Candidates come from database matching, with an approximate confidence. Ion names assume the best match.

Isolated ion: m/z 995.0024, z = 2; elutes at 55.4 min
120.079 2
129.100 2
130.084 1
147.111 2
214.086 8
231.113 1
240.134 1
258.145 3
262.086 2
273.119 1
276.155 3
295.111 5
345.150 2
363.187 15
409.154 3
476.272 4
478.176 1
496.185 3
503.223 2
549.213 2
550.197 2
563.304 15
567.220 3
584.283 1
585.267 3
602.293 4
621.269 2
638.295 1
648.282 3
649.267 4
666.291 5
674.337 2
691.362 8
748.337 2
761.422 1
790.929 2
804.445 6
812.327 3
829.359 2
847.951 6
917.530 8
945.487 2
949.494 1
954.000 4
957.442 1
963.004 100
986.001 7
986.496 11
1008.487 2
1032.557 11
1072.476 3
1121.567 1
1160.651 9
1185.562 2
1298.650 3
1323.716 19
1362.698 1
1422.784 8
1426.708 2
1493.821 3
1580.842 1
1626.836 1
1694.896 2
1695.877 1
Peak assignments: 147.11: y1, 276.16: y2, 363.19: y3, 476.27: y4, 563.30: y5, 691.36: y6, 804.45: y7, 917.53: y8, 1032.56: y9, 1160.65: y10, 1323.72: y11, 1422.78: y12, 1493.82: y13, 1580.84: y14, 790.93: y14^2+, 1694.90: y15, 847.95: y15^2+, 295.11: b2, 409.15: b3, 496.19: b4, 567.22: b5, 666.29: b6, 829.36: b7, 957.44: b8, 1072.48: b9, 1185.56: b10, 1298.65: b11, 1426.71: b12, 130.08: y1-NH3, 258.15: y2-H2O, 674.34: y6-NH3, 231.11: b2-CH4SO, 478.18: b4-H2O, 503.22: b5-CH4SO, 549.21: b5-H2O, 550.20: b5-NH3, 602.29: b6-CH4SO, 648.28: b6-H2O, 649.27: b6-NH3, 812.33: b7-NH3, 1121.57: b10-CH4SO, 584.28: b10-H2O^2+, 1362.70: b12-CH4SO, 638.30: a6, 963.00: precursor-CH4SO^2+, 986.00: precursor-H2O^2+, 986.50: precursor-NH3^2+, 262.09: int(M[Oxidation]N), 273.12: int(NSA), 120.08: immonium F
Call: FM[Oxidation]NSAVYKDLLQSLSEK
Reliability: 0.99
Alternatives: none in contention
Molecular formula: C88H141N21O29S
Calculated mass: 1987.9925 Da
Precursor mass error: -1.1 ppm
Explained intensity: 91%
Bond coverage: 15 of 16
Organism: Homo sapiens

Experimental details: The sample was obtained from Homo sapiens. Proteolytic enzyme: trypsin. The spectra were recorded with HCD fragmentation.